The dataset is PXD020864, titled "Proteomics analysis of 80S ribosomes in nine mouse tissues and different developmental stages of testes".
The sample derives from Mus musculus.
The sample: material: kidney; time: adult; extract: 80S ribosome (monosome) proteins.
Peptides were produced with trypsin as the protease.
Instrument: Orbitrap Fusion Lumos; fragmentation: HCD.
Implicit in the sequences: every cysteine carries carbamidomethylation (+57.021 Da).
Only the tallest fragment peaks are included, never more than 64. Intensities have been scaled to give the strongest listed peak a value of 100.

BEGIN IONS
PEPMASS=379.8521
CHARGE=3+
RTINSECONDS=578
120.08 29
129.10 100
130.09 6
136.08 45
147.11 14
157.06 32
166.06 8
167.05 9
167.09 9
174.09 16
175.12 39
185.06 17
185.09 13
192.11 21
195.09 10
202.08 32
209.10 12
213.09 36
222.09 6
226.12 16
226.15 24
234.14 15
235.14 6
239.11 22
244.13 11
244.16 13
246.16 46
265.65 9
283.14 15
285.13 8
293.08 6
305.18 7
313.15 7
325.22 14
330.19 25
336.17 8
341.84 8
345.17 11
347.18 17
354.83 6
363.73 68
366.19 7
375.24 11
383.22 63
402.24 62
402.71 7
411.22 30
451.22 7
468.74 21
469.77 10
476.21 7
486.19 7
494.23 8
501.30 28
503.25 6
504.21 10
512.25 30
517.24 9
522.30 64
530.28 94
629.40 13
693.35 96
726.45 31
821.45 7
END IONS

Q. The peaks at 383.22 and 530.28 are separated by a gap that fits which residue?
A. The difference is 147.06, which corresponds to phenylalanine (F), residue mass 147.07.

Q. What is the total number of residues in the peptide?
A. Length: 9 residues.

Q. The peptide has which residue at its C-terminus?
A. It is arginine (R).

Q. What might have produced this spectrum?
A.
  NSDKYFHAR, 0.99

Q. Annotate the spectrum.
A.
y(5)+: 693.35
y(4)+: 530.28
y(3)+: 383.22
y(2)+: 246.16
immonium Y: 136.08
y(1)+: 175.12
b(2)+: 202.08
y(6)++: 411.22
y(8)++: 512.25
immonium F: 120.08
y(7)++: 468.74
y(3)++: 192.11
b(2)-NH3+: 185.06
y(5)++: 347.18
a(2)+: 174.09
internal-HA: 209.10
internal-DK: 244.13
y(4)++: 265.65
y(8)+++: 341.84
internal-FH: 285.13
y(6)-NH3++: 402.71
y(3)-NH3+: 366.19
y(6)+: 821.45
Another precursor seems to contribute: SNPDPKVPASK [z=3] - y(1)+ 147.11, y(2)+ 234.14, y(3)+ 305.18, y(4)+ 402.24, y(5)+ 501.30, y(7)+ 726.45